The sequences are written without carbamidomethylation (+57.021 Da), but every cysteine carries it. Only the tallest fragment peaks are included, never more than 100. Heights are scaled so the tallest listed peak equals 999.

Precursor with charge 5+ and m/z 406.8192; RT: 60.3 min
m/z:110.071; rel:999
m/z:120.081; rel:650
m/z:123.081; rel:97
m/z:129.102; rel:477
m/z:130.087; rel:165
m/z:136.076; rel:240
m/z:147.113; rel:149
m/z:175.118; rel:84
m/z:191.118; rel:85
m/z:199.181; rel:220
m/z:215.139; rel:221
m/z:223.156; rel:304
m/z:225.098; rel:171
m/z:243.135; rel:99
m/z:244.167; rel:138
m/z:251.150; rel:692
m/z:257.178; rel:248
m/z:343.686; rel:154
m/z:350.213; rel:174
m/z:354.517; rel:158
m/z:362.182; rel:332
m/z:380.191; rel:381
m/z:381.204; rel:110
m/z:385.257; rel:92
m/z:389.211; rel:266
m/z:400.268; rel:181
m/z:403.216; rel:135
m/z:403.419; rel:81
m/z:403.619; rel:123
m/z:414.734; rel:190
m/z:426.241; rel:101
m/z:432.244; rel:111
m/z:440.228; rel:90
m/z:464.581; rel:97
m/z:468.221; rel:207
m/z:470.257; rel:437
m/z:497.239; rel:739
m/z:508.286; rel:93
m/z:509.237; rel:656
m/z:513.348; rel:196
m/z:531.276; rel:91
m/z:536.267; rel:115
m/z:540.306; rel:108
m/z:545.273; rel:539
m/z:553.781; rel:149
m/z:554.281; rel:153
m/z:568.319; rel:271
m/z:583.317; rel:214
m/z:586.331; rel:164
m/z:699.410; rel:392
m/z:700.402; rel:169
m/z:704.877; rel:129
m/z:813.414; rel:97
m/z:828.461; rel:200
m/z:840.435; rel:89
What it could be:
1. HLEELDKSHLEGELRPK, 0.99
Modified residues: none; Precursor error: +0.2 ppm; Explained intensity: 66%; Bond coverage: 12 of 16; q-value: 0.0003; Observed mass: 2029.060 Da
Explained peaks: y1 at 147.113, y2 at 244.167, y3 at 400.268, y4 at 513.348, y4^2 at 257.178, y6 at 699.410, y6^2 at 350.213, y7 at 828.461, y7^2 at 414.734, y10^2 at 583.317, y10^3 at 389.211, y12^2 at 704.877, y12^3 at 470.257, b2 at 251.150, b3 at 380.191, b4 at 509.237, b9^2 at 545.273, y1-H2O at 129.102, y1-NH3 at 130.087, b3-H2O at 362.182, b8-NH3^2 at 468.221, b9-H2O^2 at 536.267, a2 at 223.156, parent-H2O^5 at 403.216, parent-NH3^5 at 403.419, LE-CO internal at 215.139, SH internal at 225.098, LE internal at 243.135, immonium H at 110.071, parent-NH3^5 isotope at 403.619

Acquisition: Peptides were produced with trypsin as the protease. Fragmentation = HCD.